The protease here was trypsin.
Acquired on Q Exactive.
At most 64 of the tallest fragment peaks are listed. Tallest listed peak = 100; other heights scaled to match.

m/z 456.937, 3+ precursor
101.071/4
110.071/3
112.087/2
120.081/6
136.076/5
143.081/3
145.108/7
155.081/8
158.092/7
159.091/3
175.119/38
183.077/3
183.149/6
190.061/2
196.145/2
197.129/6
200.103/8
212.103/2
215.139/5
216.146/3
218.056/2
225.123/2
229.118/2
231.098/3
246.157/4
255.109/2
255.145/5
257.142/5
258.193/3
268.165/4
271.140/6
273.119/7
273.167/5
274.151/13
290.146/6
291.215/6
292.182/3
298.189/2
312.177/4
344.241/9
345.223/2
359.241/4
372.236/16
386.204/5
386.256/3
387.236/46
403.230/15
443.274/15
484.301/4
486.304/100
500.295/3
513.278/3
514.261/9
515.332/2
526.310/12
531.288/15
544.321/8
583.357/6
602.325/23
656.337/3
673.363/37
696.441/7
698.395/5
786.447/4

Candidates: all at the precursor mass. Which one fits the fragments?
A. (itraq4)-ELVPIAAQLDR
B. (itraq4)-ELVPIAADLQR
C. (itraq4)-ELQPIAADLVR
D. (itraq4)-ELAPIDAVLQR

A: (itraq4)-ELVPIAAQLDR. A count of matched b and y ions gives 12 for A, 10 for B, 3 for C and 4 for D.

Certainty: 0.99
Matched peaks:
  101.071 imm. Q
  112.087 imm. R-NH3
  143.081 internal AA
  145.108 intact tag
  158.092 y1-NH3
  175.119 y1
  197.129 internal VP
  200.103 internal AQ
  229.118 internal LD
  246.157 a1
  257.142 y4-H2O++
  271.140 internal AAQ
  273.119 y2-NH3
  274.151 b1
  290.146 y2
  359.241 a2
  386.204 y3-NH3
  387.236 b2
  403.230 y3
  486.304 b3
  513.278 y4-H2O
  514.261 y4-NH3
  531.288 y4
  583.357 b4
  602.325 y5
  656.337 y6-NH3
  673.363 y6
  696.441 b5
  786.447 y7